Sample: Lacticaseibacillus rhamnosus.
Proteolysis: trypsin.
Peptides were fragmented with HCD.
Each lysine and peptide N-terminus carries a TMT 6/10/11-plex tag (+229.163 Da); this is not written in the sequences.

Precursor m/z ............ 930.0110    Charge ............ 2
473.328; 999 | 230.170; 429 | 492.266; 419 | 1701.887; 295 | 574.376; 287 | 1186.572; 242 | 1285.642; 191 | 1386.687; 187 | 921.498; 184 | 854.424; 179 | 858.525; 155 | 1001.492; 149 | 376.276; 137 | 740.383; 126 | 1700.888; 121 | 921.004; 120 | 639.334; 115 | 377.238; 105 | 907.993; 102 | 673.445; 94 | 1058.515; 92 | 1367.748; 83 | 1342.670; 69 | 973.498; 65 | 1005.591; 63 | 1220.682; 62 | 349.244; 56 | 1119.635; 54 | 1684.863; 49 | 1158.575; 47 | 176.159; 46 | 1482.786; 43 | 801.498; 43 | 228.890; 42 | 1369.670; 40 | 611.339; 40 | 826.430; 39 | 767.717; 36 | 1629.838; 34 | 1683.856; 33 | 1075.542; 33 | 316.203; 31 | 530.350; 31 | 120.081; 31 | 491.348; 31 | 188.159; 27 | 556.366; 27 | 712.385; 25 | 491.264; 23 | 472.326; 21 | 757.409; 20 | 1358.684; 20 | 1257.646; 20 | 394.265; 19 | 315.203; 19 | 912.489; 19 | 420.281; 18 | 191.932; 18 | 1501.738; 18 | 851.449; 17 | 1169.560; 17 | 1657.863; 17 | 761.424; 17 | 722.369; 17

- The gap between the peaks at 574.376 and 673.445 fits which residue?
  The gap amounts to 99.069; the matching residue is valine (V) at residue mass 99.068.

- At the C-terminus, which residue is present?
  K (lysine).

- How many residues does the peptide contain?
  The peptide is 12 residues long.

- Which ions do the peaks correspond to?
  473.328 is y(2), 230.170 is cleaved tag, 492.266 is b(2), 574.376 is y(3), 1186.572 is b(8), 1285.642 is b(9), 1386.687 is b(10), 921.498 is p-NH3(2+), 854.424 is b(5), 858.525 is y(6), 1001.492 is b(6), 376.276 is y(1), 740.383 is b(4), 921.004 is p-H2O(2+), 639.334 is b(3), 377.238 is b(1), 673.445 is y(4), 1058.515 is b(7), 1367.748 is y(10), 973.498 is a(6), 1005.591 is y(7), 1220.682 is y(9), 349.244 is a(1), 1119.635 is y(8), 1158.575 is a(8), 1482.786 is y(11), 801.498 is y(5), 1369.670 is b(10)-NH3, 611.339 is a(3), 826.430 is a(5), 120.081 is imm. F, 556.366 is y(3)-H2O, 712.385 is a(4), 1257.646 is a(9), 722.369 is b(4)-H2O

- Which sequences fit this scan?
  {"FDFTNFGQVTPK": "almost certain, 99%"}

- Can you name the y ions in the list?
  y1, y2, y3, y4, y5, y6, y7, y8, y9, y10 and y11.

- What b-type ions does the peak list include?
  b1, b2, b3, b4, b5, b6, b7, b8, b9 and b10.